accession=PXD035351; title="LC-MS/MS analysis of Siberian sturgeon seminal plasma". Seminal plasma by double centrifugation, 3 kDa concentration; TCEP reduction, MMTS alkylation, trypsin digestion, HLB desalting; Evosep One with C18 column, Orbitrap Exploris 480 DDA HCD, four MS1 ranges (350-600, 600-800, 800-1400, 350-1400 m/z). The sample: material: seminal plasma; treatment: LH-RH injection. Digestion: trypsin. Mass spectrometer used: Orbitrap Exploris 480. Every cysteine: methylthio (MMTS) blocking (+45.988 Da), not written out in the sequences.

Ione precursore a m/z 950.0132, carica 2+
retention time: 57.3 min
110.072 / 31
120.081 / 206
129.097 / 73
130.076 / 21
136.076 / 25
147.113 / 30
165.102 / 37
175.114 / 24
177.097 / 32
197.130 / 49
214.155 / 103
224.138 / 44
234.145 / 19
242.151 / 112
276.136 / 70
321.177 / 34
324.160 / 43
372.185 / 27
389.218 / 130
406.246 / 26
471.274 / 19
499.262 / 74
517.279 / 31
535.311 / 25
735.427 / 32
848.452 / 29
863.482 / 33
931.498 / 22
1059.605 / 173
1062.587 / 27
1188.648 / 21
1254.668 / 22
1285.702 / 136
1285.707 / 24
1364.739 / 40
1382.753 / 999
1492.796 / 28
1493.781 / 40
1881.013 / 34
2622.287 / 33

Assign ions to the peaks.
147.113 (y1); 234.145 (y2); 321.177 (y3); 535.311 (y5); 735.427 (y7); 863.482 (y8); 1059.605 (y10); 1188.648 (y11); 1285.702 (y12); 1382.753 (y13); 242.151 (b2); 389.218 (b3); 517.279 (b4); 1492.796 (y14-H2O); 1493.781 (y14-NH3); 224.138 (b2-H2O); 499.262 (b4-H2O); 214.155 (a2); 197.130 (int. PV); 276.136 (int. FQ); 120.081 (F immonium)

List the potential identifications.
QLFQPPEPVQSLTLSSK
Probability: 0.99

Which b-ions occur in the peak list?
b2, b3 and b4.

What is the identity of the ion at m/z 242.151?
Peak at m/z 242.151, assigned b2: the first 2 residues (QL), charge 1+.

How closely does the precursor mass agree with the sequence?
The error is -1.6 ppm relative to the theoretical m/z of 950.0147.

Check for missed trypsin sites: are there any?
Zero.